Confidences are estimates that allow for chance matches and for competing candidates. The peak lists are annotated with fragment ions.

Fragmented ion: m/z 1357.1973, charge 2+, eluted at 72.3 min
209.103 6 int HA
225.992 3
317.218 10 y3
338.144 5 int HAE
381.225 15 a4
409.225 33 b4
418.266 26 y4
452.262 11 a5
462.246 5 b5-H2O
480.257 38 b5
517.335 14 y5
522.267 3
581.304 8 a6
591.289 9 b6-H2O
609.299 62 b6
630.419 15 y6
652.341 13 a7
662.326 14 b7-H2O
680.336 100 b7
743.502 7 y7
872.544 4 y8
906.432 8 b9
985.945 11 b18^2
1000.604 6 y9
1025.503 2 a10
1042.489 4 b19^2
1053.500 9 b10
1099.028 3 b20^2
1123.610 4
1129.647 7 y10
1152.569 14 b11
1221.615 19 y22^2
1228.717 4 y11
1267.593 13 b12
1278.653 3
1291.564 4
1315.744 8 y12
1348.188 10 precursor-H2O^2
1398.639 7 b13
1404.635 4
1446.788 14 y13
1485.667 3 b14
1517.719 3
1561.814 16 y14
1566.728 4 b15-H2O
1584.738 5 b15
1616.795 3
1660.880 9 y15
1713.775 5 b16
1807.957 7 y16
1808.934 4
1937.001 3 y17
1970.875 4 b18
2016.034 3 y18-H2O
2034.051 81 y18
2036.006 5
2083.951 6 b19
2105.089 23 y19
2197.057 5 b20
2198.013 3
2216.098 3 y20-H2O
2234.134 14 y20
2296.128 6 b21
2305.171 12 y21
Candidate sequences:
#1 ASIHAEAPEFVDMSVEQEILVTGIK: confident, 99%
Elemental formula: C120H193N29O40S | Precursor error: +4.4 ppm | Precursor neutral mass: 2712.380 Da | Residues whose order the peaks leave open: A1-I3, G23-K25

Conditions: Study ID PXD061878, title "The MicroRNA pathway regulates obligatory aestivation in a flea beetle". Sample source (organism): Psylliodes chrysocephalus. Recorded for this sample: material: whole body, adult females (pool of 4). Protease for the digest: trypsin. Recorded with HCD fragmentation (instrument: Q Exactive).